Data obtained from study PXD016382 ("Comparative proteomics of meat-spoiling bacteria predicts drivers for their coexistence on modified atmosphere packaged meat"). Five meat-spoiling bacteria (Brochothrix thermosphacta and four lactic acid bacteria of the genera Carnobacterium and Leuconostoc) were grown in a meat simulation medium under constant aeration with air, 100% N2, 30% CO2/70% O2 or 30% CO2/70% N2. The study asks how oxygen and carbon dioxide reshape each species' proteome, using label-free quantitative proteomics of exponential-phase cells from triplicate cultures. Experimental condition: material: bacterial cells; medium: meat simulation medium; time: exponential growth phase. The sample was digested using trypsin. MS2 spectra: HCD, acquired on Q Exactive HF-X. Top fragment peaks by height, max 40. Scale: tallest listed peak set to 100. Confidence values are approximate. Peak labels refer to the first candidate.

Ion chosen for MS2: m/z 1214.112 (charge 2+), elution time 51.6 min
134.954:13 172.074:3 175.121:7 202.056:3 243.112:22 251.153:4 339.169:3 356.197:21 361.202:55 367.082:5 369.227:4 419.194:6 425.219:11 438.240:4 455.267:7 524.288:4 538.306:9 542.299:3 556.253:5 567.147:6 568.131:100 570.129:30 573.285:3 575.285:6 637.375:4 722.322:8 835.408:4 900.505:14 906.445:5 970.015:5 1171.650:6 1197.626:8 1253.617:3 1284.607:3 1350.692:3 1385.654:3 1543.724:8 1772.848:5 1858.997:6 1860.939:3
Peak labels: {"175.12": "y1+", "419.19": "y3+", "575.29": "y5+", "722.32": "y6+", "835.41": "y7+", "906.45": "y8+", "1284.61": "y11+", "1385.65": "y12+", "1543.72": "y14+", "1772.85": "y16+", "172.07": "b2+", "243.11": "b3+", "356.20": "b4+", "455.27": "b5+", "542.30": "b6+", "339.17": "b4-NH3+", "438.24": "b5-NH3+", "524.29": "b6-H2O+", "637.38": "b7-H2O+"}
Peptide call: NGALVSITQGTTTNYAIM[+15.9949]GVEDR
Est. probability: 99%
Formula: C101H167N29O38S
Matched intensity: 30%
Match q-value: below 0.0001
Precursor neutral mass: 2426.209 Da
Order taken from the database: N1-G2, T8-Q9, G10-T11, T13-Y15, G19-V20, E21-D22